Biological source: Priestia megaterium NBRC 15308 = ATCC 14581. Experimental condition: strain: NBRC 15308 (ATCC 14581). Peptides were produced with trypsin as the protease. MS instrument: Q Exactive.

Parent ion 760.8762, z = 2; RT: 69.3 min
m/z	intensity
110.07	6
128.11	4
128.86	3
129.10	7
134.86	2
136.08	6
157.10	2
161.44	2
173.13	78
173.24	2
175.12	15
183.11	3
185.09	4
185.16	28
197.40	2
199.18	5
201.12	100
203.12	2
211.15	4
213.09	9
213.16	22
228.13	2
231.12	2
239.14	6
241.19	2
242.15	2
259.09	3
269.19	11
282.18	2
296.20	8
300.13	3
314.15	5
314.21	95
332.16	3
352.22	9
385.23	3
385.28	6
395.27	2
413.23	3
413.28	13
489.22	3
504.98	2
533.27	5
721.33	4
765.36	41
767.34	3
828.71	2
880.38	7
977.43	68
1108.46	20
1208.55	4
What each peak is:
m/z 175.12: y(1) +R
m/z 533.27: y(4) +TQE
m/z 765.36: y(6) +TM
m/z 880.38: y(7) +D
m/z 977.43: y(8) +P
m/z 489.22: y(8)(2+)
m/z 1108.46: y(9) +M
m/z 201.12: b(2) +SI
m/z 314.21: b(3) +L
m/z 413.28: b(4) +V
m/z 183.11: b(2)-H2O
m/z 296.20: b(3)-H2O
m/z 395.27: b(4)-H2O
m/z 173.13: a(2)
m/z 385.28: a(4)
m/z 185.09: internal PD-CO
m/z 185.16: internal LV-CO
m/z 203.12: internal VM-CO
m/z 213.09: internal PD
m/z 213.16: internal LV
m/z 231.12: internal VM
Likeliest peptide: SILVMPDTMTQER
Est. probability: 0.98
Modifications: none; Chemical formula: C63H109N17O22S2; Theoretical neutral mass: 1519.7375 Da; Error: +0.3 ppm; Explained intensity: 82%; Backbone bonds with an ion: 8 of 12; Measured neutral mass: 1519.738 Da; Order taken from the database: S1-I2, T8-M9, T10-E12